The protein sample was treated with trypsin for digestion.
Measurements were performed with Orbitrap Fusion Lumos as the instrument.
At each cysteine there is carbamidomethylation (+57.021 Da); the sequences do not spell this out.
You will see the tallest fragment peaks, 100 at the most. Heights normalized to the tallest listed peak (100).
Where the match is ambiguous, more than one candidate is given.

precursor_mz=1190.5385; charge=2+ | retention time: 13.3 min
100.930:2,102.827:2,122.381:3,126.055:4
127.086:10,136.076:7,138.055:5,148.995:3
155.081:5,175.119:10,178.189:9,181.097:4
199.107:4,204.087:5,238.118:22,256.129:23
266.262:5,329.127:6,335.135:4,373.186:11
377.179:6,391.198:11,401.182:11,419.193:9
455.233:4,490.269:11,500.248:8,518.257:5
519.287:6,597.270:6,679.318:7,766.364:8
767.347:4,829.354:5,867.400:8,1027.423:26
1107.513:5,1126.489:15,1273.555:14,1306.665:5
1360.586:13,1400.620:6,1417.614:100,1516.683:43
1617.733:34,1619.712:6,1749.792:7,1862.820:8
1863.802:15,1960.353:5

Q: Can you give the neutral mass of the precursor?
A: Take the m/z, subtract 1.00728, multiply what remains by 2, and you get 2379.062 Da.

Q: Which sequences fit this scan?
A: GPTYVNMTVGSFVCTSCSGSLR (confident)

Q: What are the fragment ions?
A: {"y1": 175.12, "y5": 519.29, "y6": 679.32, "y8": 867.40, "y9": 1027.42, "y10": 1126.49, "y11": 1273.56, "y12": 1360.59, "y13": 1417.61, "y14": 1516.68, "y15": 1617.73, "y17": 1862.82, "b2": 155.08, "b3": 256.13, "b4": 419.19, "b5": 518.26, "b11": 1107.51, "b3-H2O": 238.12, "b4-H2O": 401.18, "b5-H2O": 500.25, "a2": 127.09, "a4": 391.20, "a5": 490.27, "int. PT-H2O": 181.10, "int. PT": 199.11, "int. YVN": 377.18, "Y immonium": 136.08}

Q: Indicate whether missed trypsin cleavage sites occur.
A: Missed sites: 0.

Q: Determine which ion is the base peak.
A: Assignment for m/z 1417.614: y13, i.e. the last 13 residues (GSFVCTSCSGSLR), charge 1+.

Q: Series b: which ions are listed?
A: b2, b3, b4, b5 and b11.

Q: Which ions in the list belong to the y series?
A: y1, y5, y6, y8, y9, y10, y11, y12, y13, y14, y15 and y17.